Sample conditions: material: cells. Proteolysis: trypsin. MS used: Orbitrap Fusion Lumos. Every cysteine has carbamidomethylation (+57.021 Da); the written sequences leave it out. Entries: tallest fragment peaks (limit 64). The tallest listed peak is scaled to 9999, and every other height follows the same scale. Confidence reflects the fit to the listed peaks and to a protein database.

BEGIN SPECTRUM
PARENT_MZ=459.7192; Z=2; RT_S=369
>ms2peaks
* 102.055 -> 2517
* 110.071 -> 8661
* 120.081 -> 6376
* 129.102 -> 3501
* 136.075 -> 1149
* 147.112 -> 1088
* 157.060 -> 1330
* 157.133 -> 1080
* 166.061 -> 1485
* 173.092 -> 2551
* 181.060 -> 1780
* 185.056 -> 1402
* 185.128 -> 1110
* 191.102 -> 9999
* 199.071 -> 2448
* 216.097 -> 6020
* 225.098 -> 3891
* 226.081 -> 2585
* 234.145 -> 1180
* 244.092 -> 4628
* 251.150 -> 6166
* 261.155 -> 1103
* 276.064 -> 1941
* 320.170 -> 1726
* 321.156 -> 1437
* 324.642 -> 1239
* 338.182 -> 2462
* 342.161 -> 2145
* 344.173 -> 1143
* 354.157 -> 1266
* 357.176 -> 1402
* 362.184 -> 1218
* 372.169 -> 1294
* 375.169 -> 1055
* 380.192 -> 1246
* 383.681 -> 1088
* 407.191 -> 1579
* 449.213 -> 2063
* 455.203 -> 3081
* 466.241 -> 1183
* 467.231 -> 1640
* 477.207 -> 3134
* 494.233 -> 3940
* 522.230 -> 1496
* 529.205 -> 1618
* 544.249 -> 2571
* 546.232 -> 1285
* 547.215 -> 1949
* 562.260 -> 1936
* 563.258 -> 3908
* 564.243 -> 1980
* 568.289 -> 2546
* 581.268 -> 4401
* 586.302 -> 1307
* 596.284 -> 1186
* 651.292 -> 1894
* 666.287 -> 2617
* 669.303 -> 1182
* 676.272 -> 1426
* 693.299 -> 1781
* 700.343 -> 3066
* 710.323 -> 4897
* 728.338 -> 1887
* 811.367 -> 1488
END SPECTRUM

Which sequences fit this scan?
NEIHSFTA
Posterior probability: 99%

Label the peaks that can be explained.
191.102 → y2
562.260 → y5
338.182 → y6(2+)
244.092 → b2
357.176 → b3
494.233 → b4
581.268 → b5
728.338 → b6
173.092 → y2-H2O
407.191 → y4-H2O
544.249 → y5-H2O
226.081 → b2-H2O
477.207 → b4-NH3
563.258 → b5-H2O
564.243 → b5-NH3
710.323 → b6-H2O
811.367 → b7-H2O
216.097 → a2
466.241 → a4
700.343 → a6
225.098 → int(HS)
251.150 → int(IH)
362.184 → int(EIH-H2O)
380.192 → int(EIH)
102.055 → immonium E
110.071 → immonium H
120.081 → immonium F

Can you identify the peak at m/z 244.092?
The peak at m/z 244.092 is assigned to b2, which represents the first 2 residues (NE), charge 1+.

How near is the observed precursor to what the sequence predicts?
Calc. m/z 459.7194, error -0.5 ppm.

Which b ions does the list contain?
b2, b3, b4, b5 and b6.

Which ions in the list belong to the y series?
y2, y5 and y6.